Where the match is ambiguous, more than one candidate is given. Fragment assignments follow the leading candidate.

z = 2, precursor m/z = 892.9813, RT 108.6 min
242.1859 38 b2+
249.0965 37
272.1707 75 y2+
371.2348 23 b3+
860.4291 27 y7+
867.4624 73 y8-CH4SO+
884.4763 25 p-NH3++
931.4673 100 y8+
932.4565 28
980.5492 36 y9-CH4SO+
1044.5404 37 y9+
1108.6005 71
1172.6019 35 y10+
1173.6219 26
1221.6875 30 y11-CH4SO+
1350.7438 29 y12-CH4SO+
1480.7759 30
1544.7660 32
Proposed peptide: LKEELQLANVM(ox)EVPR
Reliability: very high
Calculated monoisotopic mass: 1783.9502 Da; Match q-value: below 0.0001; From protein: Large ribosomal subunit protein uL5 (rplE, Q9HWE7); Organism: Pseudomonas aeruginosa; Observed mass: 1783.948 Da

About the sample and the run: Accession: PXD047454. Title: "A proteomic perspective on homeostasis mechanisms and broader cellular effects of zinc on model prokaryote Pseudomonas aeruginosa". The sample was taken from Pseudomonas aeruginosa PAO1. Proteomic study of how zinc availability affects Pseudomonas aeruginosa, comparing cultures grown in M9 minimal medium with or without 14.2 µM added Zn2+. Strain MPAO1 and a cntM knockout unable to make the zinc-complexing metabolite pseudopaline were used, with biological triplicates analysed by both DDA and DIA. Experimental condition: material: cells; medium: M9 minimal medium; time: 16 h (mid-log phase). The peptides result from digestion with trypsin. The peptides were measured on Q Exactive.